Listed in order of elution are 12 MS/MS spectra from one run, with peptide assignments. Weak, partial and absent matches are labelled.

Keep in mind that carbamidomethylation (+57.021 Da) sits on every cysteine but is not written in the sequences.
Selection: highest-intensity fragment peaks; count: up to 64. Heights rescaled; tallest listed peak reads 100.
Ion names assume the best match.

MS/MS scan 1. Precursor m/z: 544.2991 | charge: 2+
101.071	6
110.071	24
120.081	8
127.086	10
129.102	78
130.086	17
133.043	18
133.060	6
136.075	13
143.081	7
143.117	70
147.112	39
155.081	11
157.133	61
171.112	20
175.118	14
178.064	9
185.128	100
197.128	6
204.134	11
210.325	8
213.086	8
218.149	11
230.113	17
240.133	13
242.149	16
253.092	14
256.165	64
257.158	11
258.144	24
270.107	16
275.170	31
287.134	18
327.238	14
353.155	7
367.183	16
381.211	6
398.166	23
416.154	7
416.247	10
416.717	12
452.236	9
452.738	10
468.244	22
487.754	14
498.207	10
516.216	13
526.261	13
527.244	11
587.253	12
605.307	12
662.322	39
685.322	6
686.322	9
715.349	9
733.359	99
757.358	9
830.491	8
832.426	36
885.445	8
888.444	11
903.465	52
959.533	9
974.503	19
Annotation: {"147.11": "y1", "218.15": "y2", "381.21": "y3", "468.24": "y4", "605.31": "y5", "662.32": "y6", "733.36": "y7", "367.18": "y7 2+", "832.43": "y8", "416.72": "y8 2+", "903.47": "y9", "452.24": "y9 2+", "974.50": "y10", "487.75": "y10 2+", "185.13": "b2", "256.17": "b3", "129.10": "y1-H2O", "130.09": "y1-NH3", "715.35": "y7-H2O", "157.13": "a2", "143.08": "internal AA", "143.12": "internal AV-CO", "171.11": "internal AV", "242.15": "internal AAV", "353.16": "internal AGHS", "110.07": "imm. H", "136.08": "imm. Y", "452.74": "y9 2+ M+1"}
Suggested sequence: LAAVAGHSYAK, probability 0.99
Formula: C49H78N14O14; Calculated mass: 1086.5822 Da; Backbone bonds with an ion: 10 of 10; Cleavage: one end was not made by the enzyme

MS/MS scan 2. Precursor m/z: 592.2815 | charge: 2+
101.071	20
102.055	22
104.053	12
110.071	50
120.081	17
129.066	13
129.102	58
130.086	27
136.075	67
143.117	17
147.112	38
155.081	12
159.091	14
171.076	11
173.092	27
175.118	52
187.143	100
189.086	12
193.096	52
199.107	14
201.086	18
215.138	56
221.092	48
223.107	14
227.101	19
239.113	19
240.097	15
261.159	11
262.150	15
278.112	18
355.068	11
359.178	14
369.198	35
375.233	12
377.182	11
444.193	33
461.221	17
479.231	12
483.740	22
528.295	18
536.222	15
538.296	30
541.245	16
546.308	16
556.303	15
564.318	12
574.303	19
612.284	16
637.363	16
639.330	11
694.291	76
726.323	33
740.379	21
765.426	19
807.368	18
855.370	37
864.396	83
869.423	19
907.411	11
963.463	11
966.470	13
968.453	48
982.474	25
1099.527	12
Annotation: {"175.12": "y1", "262.15": "y2", "375.23": "y3", "538.30": "y4", "637.36": "y5", "765.43": "y6", "982.47": "y8", "201.09": "b2", "240.10": "b3-H2O", "173.09": "a2", "101.07": "imm. Q", "102.06": "imm. E", "136.08": "imm. Y"}
Suggested sequence: AEGCQVYLSR as its M+1 isotope, probability 0.99
Formula: C49H79N15O17S; Calculated mass: 1181.5499 Da; Backbone bonds with an ion: 7 of 9

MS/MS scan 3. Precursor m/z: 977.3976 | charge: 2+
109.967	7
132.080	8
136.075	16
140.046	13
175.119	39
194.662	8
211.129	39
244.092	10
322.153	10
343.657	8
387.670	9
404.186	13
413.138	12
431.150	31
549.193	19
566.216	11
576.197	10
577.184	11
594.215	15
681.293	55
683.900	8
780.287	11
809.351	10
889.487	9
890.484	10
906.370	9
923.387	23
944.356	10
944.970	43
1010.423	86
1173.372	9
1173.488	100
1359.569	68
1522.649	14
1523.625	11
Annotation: {"175.12": "y1", "404.19": "y3", "681.29": "y6", "809.35": "y7", "923.39": "y8", "1010.42": "y9", "1173.49": "y10", "1359.57": "y11", "1522.65": "y12", "431.15": "b5", "594.22": "b6", "780.29": "b7", "906.37": "y8-NH3", "413.14": "b5-H2O", "576.20": "b6-H2O", "577.18": "b6-NH3", "566.22": "a6", "136.08": "imm. Y"}
Suggested sequence: SGGNDYWYSNQGGYNDR as its M+1 isotope, probability 0.99
Formula: C83H109N25O31; Calculated mass: 1951.7721 Da; Backbone bonds with an ion: 9 of 16

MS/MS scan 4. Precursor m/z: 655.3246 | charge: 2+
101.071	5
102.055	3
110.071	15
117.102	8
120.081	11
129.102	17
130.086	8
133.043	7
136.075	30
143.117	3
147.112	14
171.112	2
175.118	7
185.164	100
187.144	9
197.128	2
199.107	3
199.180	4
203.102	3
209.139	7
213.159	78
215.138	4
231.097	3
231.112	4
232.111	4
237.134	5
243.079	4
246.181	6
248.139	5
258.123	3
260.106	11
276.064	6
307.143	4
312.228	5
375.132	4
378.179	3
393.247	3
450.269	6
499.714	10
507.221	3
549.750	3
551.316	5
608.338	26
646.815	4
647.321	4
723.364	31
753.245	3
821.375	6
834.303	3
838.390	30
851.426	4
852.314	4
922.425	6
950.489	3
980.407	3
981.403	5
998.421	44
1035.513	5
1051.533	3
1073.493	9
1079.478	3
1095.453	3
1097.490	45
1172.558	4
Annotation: {"147.11": "y1", "246.18": "y2", "393.25": "y3", "450.27": "y4", "551.32": "y5", "608.34": "y6", "723.36": "y7", "838.39": "y8", "998.42": "y9", "499.71": "y9 2+", "1097.49": "y10", "213.16": "b2", "312.23": "b3", "129.10": "y1-H2O", "130.09": "y1-NH3", "980.41": "y9-H2O", "981.40": "y9-NH3", "1079.48": "y10-H2O", "185.16": "a2", "646.82": "prec-NH3 2+", "232.11": "internal VC-CO", "260.11": "internal VC", "276.06": "internal CD", "375.13": "internal VCD", "120.08": "imm. F", "133.04": "imm. C(cam)", "647.32": "prec-NH3 2+ M+1"}
Suggested sequence: VIVCDN(deam)GTGFVK, probability 0.99
Formula: C57H92N14O19S; Calculated mass: 1308.6384 Da; Backbone bonds with an ion: 10 of 11

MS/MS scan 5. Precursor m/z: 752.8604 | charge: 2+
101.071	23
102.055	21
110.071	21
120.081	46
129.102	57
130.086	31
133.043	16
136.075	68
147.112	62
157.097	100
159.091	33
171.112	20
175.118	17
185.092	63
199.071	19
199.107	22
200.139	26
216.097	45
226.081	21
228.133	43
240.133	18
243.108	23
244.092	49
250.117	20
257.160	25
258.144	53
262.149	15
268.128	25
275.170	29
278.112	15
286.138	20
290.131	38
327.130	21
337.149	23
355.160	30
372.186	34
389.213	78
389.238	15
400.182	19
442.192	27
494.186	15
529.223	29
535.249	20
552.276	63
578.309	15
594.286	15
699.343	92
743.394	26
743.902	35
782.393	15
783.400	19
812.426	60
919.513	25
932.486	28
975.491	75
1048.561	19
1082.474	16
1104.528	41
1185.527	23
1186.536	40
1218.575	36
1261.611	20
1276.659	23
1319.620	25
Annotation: {"147.11": "y1", "275.17": "y2", "389.21": "y3", "552.28": "y4", "699.34": "y5", "812.43": "y6", "975.49": "y7", "1104.53": "y8", "1218.58": "y9", "1319.62": "y10", "185.09": "b2", "286.14": "b3", "400.18": "b4", "529.22": "b5", "129.10": "y1-H2O", "130.09": "y1-NH3", "257.16": "y2-H2O", "372.19": "y3-NH3", "535.25": "y4-NH3", "268.13": "b3-H2O", "157.10": "a2", "258.14": "a3", "171.11": "internal PT-CO", "199.11": "internal PT", "216.10": "internal TN", "226.08": "internal NE-H2O", "243.11": "internal NQ", "244.09": "internal NE", "250.12": "internal YN-CO", "278.11": "internal YN", "442.19": "internal PTNE", "101.07": "imm. Q", "102.06": "imm. E", "120.08": "imm. F", "136.08": "imm. Y"}
Suggested sequence: SPTNEYLFYNQK as its M+1 isotope, probability 0.99
Formula: C69H98N16O22; Calculated mass: 1502.7042 Da; Backbone bonds with an ion: 10 of 11

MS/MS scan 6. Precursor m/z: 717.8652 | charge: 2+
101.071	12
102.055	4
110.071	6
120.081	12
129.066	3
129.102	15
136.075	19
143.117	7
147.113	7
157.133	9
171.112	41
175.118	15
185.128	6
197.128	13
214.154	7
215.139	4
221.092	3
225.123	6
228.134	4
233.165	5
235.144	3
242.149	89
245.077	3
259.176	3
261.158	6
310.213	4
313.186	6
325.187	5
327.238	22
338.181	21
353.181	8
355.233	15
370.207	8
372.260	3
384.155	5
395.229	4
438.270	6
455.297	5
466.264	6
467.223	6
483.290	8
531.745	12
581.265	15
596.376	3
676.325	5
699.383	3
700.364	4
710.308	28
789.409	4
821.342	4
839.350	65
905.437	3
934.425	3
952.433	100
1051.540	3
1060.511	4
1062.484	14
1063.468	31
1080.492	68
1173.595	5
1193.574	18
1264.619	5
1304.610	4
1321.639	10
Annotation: {"175.12": "y1", "338.18": "y2", "467.22": "y3", "581.27": "y4", "710.31": "y5", "839.35": "y6", "952.43": "y7", "1080.49": "y8", "1193.57": "y9", "1264.62": "y10", "1321.64": "y11", "171.11": "b2", "242.15": "b3", "355.23": "b4", "483.29": "b5", "596.38": "b6", "821.34": "y6-H2O", "934.43": "y7-H2O", "1062.48": "y8-H2O", "1063.47": "y8-NH3", "531.75": "y8-H2O 2+", "1304.61": "y11-NH3", "466.26": "b5-NH3", "143.12": "a2", "214.15": "a3", "327.24": "a4", "455.30": "a5", "129.07": "internal GA", "157.13": "internal AL-CO", "185.13": "internal AL", "313.19": "internal ALQ", "370.21": "internal GALQ", "101.07": "imm. Q", "102.06": "imm. E", "136.08": "imm. Y"}
Suggested sequence: LGALQLEENEYR, probability 0.99
Formula: C62H99N17O22; Calculated mass: 1433.7151 Da; Backbone bonds with an ion: 11 of 11; Cleavage: one end was not made by the enzyme

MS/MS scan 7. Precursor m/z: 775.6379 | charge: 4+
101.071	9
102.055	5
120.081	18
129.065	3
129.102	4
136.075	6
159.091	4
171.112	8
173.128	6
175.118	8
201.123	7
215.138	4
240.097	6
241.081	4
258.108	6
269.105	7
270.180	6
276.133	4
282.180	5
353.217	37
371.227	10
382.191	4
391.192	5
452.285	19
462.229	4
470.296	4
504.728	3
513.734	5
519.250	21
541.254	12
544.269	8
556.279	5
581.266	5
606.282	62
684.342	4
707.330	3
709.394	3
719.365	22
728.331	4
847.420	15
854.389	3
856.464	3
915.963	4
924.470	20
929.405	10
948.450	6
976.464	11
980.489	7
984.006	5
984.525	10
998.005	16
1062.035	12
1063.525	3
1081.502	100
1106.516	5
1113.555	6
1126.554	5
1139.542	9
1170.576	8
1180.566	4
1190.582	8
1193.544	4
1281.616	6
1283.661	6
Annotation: {"175.12": "y1", "391.19": "y3", "462.23": "y4", "519.25": "y5", "606.28": "y6", "719.37": "y7", "847.42": "y8", "976.46": "y9", "980.49": "y18 2+", "201.12": "b2", "581.27": "b5", "728.33": "b6", "929.41": "b9", "513.73": "b10 2+", "1139.54": "b11", "924.47": "b18 2+", "998.01": "b19 2+", "1062.04": "b20 2+", "1126.55": "b21 2+", "1190.58": "b22 2+", "504.73": "b10-H2O 2+", "915.96": "b18-NH3 2+", "173.13": "a2", "129.07": "internal GA", "240.10": "internal QE-H2O", "258.11": "internal QE", "276.13": "internal FQ", "101.07": "imm. Q", "102.06": "imm. E", "120.08": "imm. F"}
Suggested sequence: SLENHFGSGPIPVRPSTAFQEQISGASER as its M+1 isotope, probability 0.99
Formula: C134H208N40O45; Calculated mass: 3097.5217 Da; Backbone bonds with an ion: 16 of 28

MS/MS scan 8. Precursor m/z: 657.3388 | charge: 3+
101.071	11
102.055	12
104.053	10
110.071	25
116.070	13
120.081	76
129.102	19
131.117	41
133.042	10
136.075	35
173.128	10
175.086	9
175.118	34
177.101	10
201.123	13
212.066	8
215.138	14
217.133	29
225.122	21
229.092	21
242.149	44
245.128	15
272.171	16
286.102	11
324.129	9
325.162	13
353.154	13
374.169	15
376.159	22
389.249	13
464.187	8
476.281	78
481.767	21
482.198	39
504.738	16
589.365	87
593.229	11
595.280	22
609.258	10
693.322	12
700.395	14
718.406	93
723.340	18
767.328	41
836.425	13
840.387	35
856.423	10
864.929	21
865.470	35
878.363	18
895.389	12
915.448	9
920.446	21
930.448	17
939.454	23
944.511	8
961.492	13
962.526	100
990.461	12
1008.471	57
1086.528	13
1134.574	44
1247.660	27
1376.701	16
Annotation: {"175.12": "y1", "389.25": "y3", "476.28": "y4", "589.37": "y5", "718.41": "y6", "865.47": "y7", "962.53": "y8", "481.77": "y8 2+", "1134.57": "y10", "1247.66": "y11", "1376.70": "y12", "864.93": "y16 2+", "242.15": "b2", "723.34": "b7", "836.43": "b8", "1008.47": "b10", "504.74": "b10 2+", "700.40": "y6-H2O", "944.51": "y8-H2O", "920.45": "y17-NH3 2+", "225.12": "b2-NH3", "990.46": "b10-H2O", "173.13": "internal IS-CO", "201.12": "internal IS", "215.14": "internal TI", "217.13": "internal PF-CO", "245.13": "internal PF", "353.15": "internal AAGH(ox)", "374.17": "internal PFE", "101.07": "imm. Q", "102.06": "imm. E", "110.07": "imm. H", "120.08": "imm. F"}
Suggested sequence: IQAAGH(ox)EIGDPFEISTIR, probability 0.70; or none of these, probability 0.30

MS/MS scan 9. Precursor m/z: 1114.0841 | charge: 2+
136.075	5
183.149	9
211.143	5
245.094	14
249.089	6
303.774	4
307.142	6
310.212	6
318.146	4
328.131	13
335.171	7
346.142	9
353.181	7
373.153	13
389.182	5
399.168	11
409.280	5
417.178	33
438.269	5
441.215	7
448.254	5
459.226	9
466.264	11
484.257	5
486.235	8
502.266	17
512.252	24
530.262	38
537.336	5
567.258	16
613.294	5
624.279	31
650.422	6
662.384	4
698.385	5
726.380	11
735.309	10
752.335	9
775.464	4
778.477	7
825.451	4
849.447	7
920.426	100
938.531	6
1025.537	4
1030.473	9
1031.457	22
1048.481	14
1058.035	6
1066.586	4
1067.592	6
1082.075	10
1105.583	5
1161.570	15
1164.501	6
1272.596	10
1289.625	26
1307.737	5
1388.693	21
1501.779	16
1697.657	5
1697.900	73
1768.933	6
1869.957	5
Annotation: {"307.14": "y2", "567.26": "y4", "624.28": "y5", "752.34": "y6", "920.43": "y8", "1048.48": "y9", "1161.57": "y10", "1289.63": "y11", "211.14": "b2", "735.31": "y6-NH3", "1031.46": "y9-NH3", "1272.60": "y11-NH3", "183.15": "a2", "310.21": "internal PVL", "318.15": "internal GPY", "136.08": "imm. Y"}
Suggested sequence: IPMTAPVLNQIQPAQGPYCK as its M+1 isotope, probability 0.85; or none of these, probability 0.15
Formula: C99H160N26O28S2; Calculated mass: 2225.1337 Da; Backbone bonds with an ion: 9 of 19

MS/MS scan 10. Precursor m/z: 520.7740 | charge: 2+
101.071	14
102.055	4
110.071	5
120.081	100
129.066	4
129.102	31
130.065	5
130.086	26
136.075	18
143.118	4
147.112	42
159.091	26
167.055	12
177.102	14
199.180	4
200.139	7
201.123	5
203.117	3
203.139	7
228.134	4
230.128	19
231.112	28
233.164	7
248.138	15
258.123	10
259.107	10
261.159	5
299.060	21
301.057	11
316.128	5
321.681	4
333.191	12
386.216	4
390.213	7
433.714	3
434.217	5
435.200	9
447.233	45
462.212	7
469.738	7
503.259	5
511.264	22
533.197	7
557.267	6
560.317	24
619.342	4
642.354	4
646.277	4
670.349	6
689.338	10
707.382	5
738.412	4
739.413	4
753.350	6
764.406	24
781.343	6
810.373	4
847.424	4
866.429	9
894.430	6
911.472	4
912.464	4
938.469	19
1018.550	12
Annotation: {"147.11": "y1", "333.19": "y2", "390.21": "y3", "447.23": "y4", "560.32": "y5", "707.38": "y6", "764.41": "y7", "911.47": "y8", "129.10": "y1-H2O", "130.09": "y1-NH3", "258.12": "b2-H2O", "259.11": "b2-NH3", "316.13": "b3-NH3", "462.21": "b4-H2O", "689.34": "b7-H2O", "101.07": "a1", "248.14": "a2", "511.26": "prec-H2O 2+", "228.13": "internal IGG", "233.16": "internal FI-CO", "261.16": "internal FI", "120.08": "imm. F", "159.09": "imm. W"}
Suggested sequence: QFGFIGGWK as its M+1 isotope, probability 0.99
Formula: C52H70N12O11; Calculated mass: 1038.5287 Da; Backbone bonds with an ion: 8 of 8

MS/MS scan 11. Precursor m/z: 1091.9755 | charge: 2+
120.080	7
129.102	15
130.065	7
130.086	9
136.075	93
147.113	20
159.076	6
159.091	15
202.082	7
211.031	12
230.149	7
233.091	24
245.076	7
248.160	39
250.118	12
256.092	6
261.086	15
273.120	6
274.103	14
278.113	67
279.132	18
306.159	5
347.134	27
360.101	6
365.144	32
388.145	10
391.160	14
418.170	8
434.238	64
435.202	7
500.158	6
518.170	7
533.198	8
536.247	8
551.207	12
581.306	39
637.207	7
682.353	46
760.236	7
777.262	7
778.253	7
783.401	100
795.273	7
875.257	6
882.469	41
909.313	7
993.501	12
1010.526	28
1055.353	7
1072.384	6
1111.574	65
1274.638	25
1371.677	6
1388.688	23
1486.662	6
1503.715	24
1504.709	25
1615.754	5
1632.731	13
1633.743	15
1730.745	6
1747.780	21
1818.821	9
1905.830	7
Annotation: none made
Suggested sequence: no reliable match

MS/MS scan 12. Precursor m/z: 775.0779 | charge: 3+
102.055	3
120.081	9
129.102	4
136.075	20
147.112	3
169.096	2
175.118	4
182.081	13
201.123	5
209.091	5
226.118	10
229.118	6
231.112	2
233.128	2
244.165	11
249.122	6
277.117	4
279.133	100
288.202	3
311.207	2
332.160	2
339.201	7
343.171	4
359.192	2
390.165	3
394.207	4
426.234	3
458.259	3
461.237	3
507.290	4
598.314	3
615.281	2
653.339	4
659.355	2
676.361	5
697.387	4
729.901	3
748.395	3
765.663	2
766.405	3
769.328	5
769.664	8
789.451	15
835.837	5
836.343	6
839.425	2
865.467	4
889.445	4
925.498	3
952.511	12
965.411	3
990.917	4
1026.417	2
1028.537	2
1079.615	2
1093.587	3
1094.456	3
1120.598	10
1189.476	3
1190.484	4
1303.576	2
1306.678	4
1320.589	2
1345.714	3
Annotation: {"182.08": "y1", "279.13": "y2", "458.26": "b4", "676.36": "b6", "789.45": "b7", "952.51": "b8", "1120.60": "b10", "1345.71": "b12", "729.90": "b13 2+", "390.17": "y3-H2O", "311.21": "b3-H2O", "169.10": "internal PA", "201.12": "internal IS", "226.12": "internal PQ", "229.12": "internal VE", "249.12": "internal EF-CO", "277.12": "internal EF", "332.16": "internal YPA", "339.20": "internal PQI", "359.19": "internal STAV", "394.21": "internal PAPQ", "426.23": "internal PQIS", "461.24": "internal LEFA", "507.29": "internal PAPQI", "598.31": "internal PQISTA", "102.06": "imm. E", "120.08": "imm. F", "136.08": "imm. Y"}
Suggested sequence: SKLEFAIYPAPQISTAVVEPY, probability 0.90
Formula: C110H167N23O32; Calculated mass: 2322.2148 Da; Backbone bonds with an ion: 9 of 20; Cleavage: one end was not made by the enzyme

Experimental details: In terms of species, the sample is from Actinia fragacea. The sample: material: nematocysts; extract: SDT buffer protein extract, trypsin digest. Enzymatic digestion was performed using trypsin. For these measurements the instrument was Q Exactive HF.